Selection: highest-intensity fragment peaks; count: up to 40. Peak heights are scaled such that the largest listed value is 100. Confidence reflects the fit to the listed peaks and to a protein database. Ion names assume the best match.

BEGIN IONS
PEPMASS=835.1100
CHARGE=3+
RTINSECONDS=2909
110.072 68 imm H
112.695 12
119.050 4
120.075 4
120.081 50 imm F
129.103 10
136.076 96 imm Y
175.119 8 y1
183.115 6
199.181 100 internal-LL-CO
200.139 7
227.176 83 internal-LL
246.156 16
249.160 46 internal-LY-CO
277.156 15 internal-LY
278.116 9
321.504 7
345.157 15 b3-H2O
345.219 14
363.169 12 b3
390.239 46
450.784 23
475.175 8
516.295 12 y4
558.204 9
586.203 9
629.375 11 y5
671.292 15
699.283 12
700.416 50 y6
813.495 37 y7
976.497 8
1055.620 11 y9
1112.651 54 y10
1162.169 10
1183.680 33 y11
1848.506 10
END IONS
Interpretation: FSQVSKNDLYHAGELLALLNNR isolated at M+1 (prob. 90%)
Calculated mass: 2501.3027 Da; Backbone bonds with an ion: 9 of 21; Protein match: Acid-sensing ion channel 1 (ASIC1, P78348); Species: Homo sapiens; Precursor neutral mass: 2502.308 Da (M+1 peak); Order not shown by the fragments: F1-Q3, V4-H11, E14-L15, L19-N21

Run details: Origin (species): Homo sapiens. Digested with trypsin. Ions fragmented via HCD.